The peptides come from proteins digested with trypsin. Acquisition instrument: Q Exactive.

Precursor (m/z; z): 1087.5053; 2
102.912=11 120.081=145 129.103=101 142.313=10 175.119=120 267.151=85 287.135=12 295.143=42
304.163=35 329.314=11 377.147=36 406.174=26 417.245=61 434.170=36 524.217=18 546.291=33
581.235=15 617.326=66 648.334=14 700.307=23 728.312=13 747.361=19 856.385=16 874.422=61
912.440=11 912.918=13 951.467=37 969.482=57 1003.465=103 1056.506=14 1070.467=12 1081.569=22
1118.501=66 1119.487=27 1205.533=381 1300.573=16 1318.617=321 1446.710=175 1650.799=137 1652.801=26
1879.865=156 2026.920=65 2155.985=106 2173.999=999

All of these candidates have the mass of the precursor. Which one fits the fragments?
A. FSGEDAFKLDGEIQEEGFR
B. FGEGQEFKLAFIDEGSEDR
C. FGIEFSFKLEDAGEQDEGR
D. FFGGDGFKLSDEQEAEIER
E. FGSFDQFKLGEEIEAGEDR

D, sequence FFGGDGFKLSDEQEAEIER. Count the b and y ions that match: 2 for A, 2 for B, 3 for C, 22 for D and 2 for E.

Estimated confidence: near certain, 99%
Matched peaks:
2173.999  parent
1205.533  y10
1318.617  y11
1446.710  y12
1879.865  y17
120.081  immonium F
1650.799  y14
175.119  y1
1003.465  y8
267.151  a2
1118.501  y9
617.326  y5
2026.920  y18
417.245  y3
874.422  y7
969.482  b9
295.143  b2
951.467  b9-H2O
377.147  internal-FGGD
304.163  y2
546.291  y4
700.307  a7
524.217  b5
1300.573  b12
856.385  b8
581.235  b6
1056.506  b10
728.312  b7
287.135  y2-NH3